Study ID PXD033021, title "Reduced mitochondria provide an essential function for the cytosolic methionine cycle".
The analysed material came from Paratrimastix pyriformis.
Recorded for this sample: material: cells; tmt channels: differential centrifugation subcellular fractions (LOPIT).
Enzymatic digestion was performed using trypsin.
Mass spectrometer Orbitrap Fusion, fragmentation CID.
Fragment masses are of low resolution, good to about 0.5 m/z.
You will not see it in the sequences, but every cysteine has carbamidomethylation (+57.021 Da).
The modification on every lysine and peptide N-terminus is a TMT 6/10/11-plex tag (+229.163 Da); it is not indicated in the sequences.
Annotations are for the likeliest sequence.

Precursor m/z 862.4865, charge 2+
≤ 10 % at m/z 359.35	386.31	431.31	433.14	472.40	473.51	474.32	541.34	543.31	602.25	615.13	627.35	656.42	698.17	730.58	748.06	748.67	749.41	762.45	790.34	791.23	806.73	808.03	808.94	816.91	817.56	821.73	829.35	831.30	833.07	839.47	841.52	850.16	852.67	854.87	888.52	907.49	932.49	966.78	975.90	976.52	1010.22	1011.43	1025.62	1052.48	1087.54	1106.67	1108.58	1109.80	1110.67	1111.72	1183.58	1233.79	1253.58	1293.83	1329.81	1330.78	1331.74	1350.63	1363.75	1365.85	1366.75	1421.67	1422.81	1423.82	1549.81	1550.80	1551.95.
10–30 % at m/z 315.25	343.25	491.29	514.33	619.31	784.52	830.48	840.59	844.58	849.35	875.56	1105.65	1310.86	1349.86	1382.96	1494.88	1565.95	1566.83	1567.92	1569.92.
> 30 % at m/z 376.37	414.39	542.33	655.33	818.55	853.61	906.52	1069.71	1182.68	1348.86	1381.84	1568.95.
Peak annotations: 376.37: y1, 491.29: y2, 619.31: y3, 849.35: y5, 906.52: y6, 1069.71: y7, 1182.68: y8, 1310.86: y9, 1381.84: y10, 343.25: b1, 414.39: b2, 542.33: b3, 655.33: b4, 818.55: b5, 875.56: b6, 976.52: b7, 1105.65: b8, 1233.79: b9, 1348.86: b10, 359.35: y1-NH3, 888.52: y6-H2O, 1052.48: y7-NH3, 1293.83: y9-NH3, 1363.75: y10-H2O, 1087.54: b8-H2O, 1331.74: b10-NH3, 315.25: a1, 386.31: a2, 514.33: a3, 627.35: a4, 853.61: precursor-H2O^2, 543.31: b3 isotope, 656.42: b4 isotope, 850.16: y5 isotope, 907.49: y6 isotope, 1106.67: b8 isotope, 1183.58: y8 isotope, 1349.86: b10 isotope, 1382.96: y10 isotope
Candidates:
1) LAQIYGTEQDK [99%]
Modifications: only the fixed ones | Formula: C71[13C]8H128N16[15N]2O24 | Mass error: +1.5 ppm | Bonds covered: 10 of 10 | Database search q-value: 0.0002 | Source protein: Splicing factor U2af 38 kDa subunit (PAPYR_5106, A0ABQ8UJR6) | Location: 5-15 | Organism: Paratrimastix pyriformis | Neutral mass: 1722.958 Da | Stretches of unproven order: none